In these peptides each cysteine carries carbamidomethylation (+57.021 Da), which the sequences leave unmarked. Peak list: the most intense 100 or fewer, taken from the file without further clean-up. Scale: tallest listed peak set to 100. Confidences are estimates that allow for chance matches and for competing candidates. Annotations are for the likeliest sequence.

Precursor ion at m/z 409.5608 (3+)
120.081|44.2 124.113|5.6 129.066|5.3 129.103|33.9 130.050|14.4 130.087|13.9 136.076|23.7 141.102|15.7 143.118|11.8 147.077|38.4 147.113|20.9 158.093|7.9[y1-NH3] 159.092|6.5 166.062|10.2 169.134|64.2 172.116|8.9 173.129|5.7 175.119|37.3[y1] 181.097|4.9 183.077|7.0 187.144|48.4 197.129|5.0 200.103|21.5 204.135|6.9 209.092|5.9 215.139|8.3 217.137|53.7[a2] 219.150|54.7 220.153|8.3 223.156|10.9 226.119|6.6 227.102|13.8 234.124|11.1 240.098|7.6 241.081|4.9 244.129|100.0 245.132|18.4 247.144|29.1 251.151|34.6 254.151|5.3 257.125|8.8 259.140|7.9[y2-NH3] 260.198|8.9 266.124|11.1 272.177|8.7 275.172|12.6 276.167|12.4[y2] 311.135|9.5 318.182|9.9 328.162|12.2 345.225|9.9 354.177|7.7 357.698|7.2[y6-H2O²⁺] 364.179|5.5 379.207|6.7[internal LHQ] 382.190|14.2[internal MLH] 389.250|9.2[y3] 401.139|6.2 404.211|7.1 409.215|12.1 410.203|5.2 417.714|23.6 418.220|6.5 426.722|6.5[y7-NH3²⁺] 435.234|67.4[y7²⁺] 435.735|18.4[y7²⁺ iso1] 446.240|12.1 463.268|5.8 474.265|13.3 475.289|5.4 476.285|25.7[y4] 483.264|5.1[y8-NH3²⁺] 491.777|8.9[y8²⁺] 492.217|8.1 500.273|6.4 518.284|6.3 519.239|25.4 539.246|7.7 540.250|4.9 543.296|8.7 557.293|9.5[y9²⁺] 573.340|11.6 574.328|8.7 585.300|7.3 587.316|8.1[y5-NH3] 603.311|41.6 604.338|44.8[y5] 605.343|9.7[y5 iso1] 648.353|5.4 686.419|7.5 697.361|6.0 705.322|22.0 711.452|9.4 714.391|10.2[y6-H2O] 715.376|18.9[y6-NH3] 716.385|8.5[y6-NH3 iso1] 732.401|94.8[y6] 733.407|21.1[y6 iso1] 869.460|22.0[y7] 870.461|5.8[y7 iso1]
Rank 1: LMLHQQSITR (99%)
Elemental formula: C52H91N17O15S
Theoretical neutral mass: 1225.6601 Da
Order not fixed by the main ion series: none

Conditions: Taxon: Moorella thermoacetica ATCC 39073. Experimental condition: strain: ATCC 39073. The peptides come from proteins digested with trypsin. Fragmentation: HCD; instrument: Orbitrap Fusion Lumos.